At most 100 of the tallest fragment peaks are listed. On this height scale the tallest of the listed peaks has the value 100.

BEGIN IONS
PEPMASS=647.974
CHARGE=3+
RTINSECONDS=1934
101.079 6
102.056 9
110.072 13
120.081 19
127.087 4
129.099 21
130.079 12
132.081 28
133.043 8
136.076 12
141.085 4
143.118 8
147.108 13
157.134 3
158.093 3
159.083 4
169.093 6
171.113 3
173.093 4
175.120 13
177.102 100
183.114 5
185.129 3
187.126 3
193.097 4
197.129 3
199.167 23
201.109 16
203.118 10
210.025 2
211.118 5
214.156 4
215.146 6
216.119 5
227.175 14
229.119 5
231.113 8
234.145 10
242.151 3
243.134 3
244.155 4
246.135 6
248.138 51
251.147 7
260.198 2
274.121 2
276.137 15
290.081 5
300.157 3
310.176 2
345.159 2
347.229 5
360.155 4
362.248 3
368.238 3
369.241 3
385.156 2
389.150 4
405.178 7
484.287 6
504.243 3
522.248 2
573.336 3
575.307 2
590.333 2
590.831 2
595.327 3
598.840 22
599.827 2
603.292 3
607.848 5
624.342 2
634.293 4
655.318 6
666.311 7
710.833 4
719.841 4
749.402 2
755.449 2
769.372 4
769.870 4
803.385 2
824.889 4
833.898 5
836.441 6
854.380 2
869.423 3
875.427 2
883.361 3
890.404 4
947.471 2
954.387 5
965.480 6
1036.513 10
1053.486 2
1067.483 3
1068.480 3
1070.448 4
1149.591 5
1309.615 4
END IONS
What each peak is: y2 at 234.15, y3 at 347.23, y4 at 484.29, y6 at 749.40, y7 at 836.44, y8 at 965.48, y9 at 1036.51, y10 at 1149.59, y10(2+) at 575.31, y11 at 1309.62, y11(2+) at 655.32, y12(2+) at 719.84, y13(2+) at 769.37, y14(2+) at 833.90, y15(2+) at 869.42, b2 at 276.14, b3 at 405.18, b4 at 504.24, y5-NH3 at 595.33, y8-H2O at 947.47, y12-H2O(2+) at 710.83, y14-H2O(2+) at 824.89, a1 at 177.10, a2 at 248.14, internal LA-CO at 157.13, internal LA at 185.13, internal EV at 229.12, internal C[+57.0215]L at 274.12, internal EC[+57.0215] at 290.08, internal AEV at 300.16, internal C[+57.0215]LA at 345.16, internal VEC[+57.0215] at 389.15, imm E at 102.06, imm H at 110.07, imm F at 120.08, imm C(cam) at 133.04, y13(2+) iso1 at 769.87
Peptide: [+57.0215]-FAEVEC[+57.0215]LAESHQHLSK, 85%
Theoretical neutral mass: 1940.9051 Da
Matched intensity: 48%
Protein match: Chromodomain-helicase-DNA-binding protein 4 (CHD4, Q14839)
Residues: 1822-1837
Protein's organism: Homo sapiens
Measured neutral mass: 1940.900 Da

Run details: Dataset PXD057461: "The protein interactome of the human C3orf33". The sample was sourced from Homo sapiens. Experimental condition: strain: U2OS; material: cells; genotype: stable expression of 3xFlag-tagged C3orf33; treatment: anti-Flag affinity purification; medium: DMEM high glucose with 10% FBS; extract: anti-Flag bead eluate (3xFlag peptide competition). Enzyme: trypsin. Measurements were performed with Q Exactive as the instrument.